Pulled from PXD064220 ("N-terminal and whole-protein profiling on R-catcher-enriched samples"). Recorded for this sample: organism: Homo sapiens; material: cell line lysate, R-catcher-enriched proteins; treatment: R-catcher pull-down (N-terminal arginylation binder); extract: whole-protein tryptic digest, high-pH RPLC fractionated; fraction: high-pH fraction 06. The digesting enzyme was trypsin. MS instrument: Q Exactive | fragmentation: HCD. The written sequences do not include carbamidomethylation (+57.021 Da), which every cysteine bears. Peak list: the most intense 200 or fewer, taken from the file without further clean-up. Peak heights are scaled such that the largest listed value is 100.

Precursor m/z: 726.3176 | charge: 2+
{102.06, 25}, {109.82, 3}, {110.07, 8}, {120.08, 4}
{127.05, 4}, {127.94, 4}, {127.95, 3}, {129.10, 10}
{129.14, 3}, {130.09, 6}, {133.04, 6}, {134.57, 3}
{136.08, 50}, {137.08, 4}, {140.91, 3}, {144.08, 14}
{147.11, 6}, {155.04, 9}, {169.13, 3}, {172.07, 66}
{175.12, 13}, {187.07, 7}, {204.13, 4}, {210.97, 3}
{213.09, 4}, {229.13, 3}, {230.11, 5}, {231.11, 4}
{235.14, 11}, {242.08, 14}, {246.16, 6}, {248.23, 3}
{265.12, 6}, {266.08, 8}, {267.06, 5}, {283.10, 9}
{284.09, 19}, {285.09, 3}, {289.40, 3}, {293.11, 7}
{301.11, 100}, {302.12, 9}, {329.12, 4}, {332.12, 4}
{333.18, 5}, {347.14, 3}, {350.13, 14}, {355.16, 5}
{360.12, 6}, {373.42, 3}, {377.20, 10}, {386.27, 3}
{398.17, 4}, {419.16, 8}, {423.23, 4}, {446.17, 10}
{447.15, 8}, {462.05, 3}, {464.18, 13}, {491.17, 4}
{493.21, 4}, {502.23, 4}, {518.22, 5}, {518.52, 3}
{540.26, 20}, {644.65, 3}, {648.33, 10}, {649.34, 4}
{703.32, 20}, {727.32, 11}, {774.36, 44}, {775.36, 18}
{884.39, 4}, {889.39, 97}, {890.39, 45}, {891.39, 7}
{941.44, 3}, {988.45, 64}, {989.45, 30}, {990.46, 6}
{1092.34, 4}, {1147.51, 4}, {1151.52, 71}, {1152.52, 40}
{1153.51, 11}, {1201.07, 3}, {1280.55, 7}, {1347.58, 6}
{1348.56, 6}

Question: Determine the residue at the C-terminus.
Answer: Residue: arginine (R).

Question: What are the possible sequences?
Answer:
#1 NGEYVDAYYMAR (confidence 98%)

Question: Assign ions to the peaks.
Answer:
* 175.12 = y1
* 246.16 = y2
* 377.20 = y3
* 540.26 = y4
* 703.32 = y5
* 774.36 = y6
* 889.39 = y7
* 988.45 = y8
* 1151.52 = y9
* 172.07 = b2
* 301.11 = b3
* 464.18 = b4
* 229.13 = y2-NH3
* 155.04 = b2-NH3
* 283.10 = b3-H2O
* 284.09 = b3-NH3
* 446.17 = b4-H2O
* 447.15 = b4-NH3
* 144.08 = a2
* 187.07 = int. GE
* 265.12 = int. EY-CO
* 293.11 = int. EY
* 332.12 = int. GEY-H2O
* 350.13 = int. GEY
* 398.17 = int. AYY
* 102.06 = imm(E)
* 136.08 = imm(Y)
* 137.08 = imm(Y) isotope
* 285.09 = b3-NH3 isotope
* 302.12 = b3 isotope
* 775.36 = y6 isotope
* 890.39 = y7 isotope
* 891.39 = y7 2nd isotope
* 989.45 = y8 isotope
* 990.46 = y8 2nd isotope
* 1152.52 = y9 isotope